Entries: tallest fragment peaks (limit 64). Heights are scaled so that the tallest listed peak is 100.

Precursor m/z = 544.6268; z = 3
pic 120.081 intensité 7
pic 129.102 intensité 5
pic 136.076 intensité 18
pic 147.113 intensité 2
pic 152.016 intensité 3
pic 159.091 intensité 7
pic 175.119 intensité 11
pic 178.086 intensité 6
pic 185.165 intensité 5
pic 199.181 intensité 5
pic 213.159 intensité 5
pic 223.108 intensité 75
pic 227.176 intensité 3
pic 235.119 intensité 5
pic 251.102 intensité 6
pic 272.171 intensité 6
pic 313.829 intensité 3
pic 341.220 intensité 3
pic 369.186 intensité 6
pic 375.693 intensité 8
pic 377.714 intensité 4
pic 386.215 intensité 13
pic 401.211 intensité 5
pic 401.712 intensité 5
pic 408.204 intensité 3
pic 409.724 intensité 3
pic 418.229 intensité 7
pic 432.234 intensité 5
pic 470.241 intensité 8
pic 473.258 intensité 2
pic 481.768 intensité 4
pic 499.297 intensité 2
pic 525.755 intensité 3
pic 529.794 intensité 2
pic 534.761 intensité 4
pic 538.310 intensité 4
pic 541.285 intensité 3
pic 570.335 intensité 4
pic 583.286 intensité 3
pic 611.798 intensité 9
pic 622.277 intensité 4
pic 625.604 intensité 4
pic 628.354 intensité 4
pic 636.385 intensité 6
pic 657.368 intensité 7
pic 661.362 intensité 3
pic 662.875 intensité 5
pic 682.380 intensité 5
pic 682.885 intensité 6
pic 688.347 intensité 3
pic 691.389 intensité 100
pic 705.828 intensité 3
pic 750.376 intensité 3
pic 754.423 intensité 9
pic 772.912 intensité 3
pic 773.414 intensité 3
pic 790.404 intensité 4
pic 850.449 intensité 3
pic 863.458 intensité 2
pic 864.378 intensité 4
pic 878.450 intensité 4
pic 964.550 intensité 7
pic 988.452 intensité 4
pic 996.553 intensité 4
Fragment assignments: 175.12: y1 +R | 386.22: y3 +PN | 499.30: y4 +L | 570.34: y5 +A | 657.37: y6 +S | 754.42: y7 +P | 377.71: y7 2+ | 964.55: y9 +PL | 662.88: y12 2+ +GFR | 691.39: y13 2+ +G | 772.91: y14 2+ +Y | 251.10: b2 +SY | 878.45: b8 | 369.19: y3-NH3 | 682.38: y13-H2O 2+ | 223.11: a2 | 120.08: immonium F | 136.08: immonium Y | 682.89: y13-H2O 2+ isotope | 773.41: y14 2+ isotope
Proposed peptides:
#1 SYGGFRPLPSALPNR	very strong
Chemical formula: C74H114N22O20
Calculated mass: 1630.8580 Da
Precursor mass error: +0.4 ppm
Bonds covered: 10 of 14
Precursor neutral mass: 1630.859 Da
Order not shown by the fragments: G4-R6, P7-L8, P13-N14

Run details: Species of origin: Mus musculus. Protease for the digest: trypsin. Fragmentation was carried out by HCD, with Q Exactive HF-X as the instrument.